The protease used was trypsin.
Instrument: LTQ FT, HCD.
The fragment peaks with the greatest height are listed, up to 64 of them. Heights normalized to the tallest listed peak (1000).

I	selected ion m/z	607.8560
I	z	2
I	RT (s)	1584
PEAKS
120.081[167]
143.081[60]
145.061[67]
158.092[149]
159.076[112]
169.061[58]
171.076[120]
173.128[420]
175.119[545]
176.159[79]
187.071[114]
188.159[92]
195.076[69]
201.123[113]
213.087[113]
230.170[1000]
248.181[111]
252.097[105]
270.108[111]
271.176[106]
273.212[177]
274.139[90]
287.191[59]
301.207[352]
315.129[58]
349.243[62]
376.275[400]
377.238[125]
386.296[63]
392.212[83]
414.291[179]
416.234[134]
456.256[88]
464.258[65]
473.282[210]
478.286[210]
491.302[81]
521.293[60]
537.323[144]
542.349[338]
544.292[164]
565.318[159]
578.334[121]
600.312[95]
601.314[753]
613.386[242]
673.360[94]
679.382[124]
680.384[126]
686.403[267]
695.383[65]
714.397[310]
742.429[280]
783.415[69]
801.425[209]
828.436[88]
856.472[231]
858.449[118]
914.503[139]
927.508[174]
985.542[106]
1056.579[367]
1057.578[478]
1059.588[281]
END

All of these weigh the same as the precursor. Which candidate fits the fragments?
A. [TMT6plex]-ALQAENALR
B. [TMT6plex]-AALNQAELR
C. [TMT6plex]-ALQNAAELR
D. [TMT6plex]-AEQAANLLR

Best fit: A
The number of matched b and y ions is 12 for A, 4 for B, 8 for C and 4 for D.

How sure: high
Interpreted peaks:
| m/z | ion |
|---|---|
| 175.119 | y1 |
| 473.282 | y4 |
| 673.360 | y6 |
| 801.425 | y7 |
| 914.503 | y8 |
| 301.207 | b1 |
| 414.291 | b2 |
| 542.349 | b3 |
| 613.386 | b4 |
| 742.429 | b5 |
| 856.472 | b6 |
| 927.508 | b7 |
| 158.092 | y1-NH3 |
| 271.176 | y2-NH3 |
| 456.256 | y4-NH3 |
| 783.415 | y7-H2O |
| 392.212 | y7-H2O++ |
| 273.212 | a1 |
| 386.296 | a2 |
| 315.129 | internal AEN |
| 230.170 | intact tag |